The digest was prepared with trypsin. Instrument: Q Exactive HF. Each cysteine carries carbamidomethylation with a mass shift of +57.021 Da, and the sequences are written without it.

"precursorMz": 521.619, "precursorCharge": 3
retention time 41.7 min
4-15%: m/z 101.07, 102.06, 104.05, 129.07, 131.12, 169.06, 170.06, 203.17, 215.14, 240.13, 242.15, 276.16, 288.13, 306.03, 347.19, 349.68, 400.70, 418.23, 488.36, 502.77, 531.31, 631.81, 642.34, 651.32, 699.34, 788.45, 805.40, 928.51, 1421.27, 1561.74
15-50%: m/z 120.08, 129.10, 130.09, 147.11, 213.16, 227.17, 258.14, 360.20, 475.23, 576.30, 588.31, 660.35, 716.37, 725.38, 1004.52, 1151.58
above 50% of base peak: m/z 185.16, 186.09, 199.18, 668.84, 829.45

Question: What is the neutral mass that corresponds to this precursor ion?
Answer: Neutral mass: 1561.835 Da; formula: (m/z − 1.00728) × 3.

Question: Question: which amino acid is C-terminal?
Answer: Lysine, K.

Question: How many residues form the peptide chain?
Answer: It has 14 residues.

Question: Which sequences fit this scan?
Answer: LLGQFSEKELAAEK - confident, 99%

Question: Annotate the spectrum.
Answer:
- immonium Q, 101.07
- immonium E, 102.06
- immonium F, 120.08
- y1-H2O, 129.10
- y1-NH3, 130.09
- y1, 147.11
- internal-GQ, 186.09
- a2, 199.18
- b2, 227.17
- y2-H2O, 258.14
- y2, 276.16
- y3, 347.19
- y4, 418.23
- y9 2+, 502.77
- y5, 531.31
- y10 2+, 576.30
- y11-NH3 2+, 631.81
- y6-H2O, 642.34
- y6, 660.35
- y12 2+, 668.84
- y13-H2O 2+, 716.37
- y13 2+, 725.38
- y7, 788.45
- y9, 1004.52
- y10, 1151.58
Likely interfering peptide: IVLQIDNAR/2 at m/z 521.31, with b2 213.16, y3 360.20, y4 475.23, y5 588.31, y7 829.45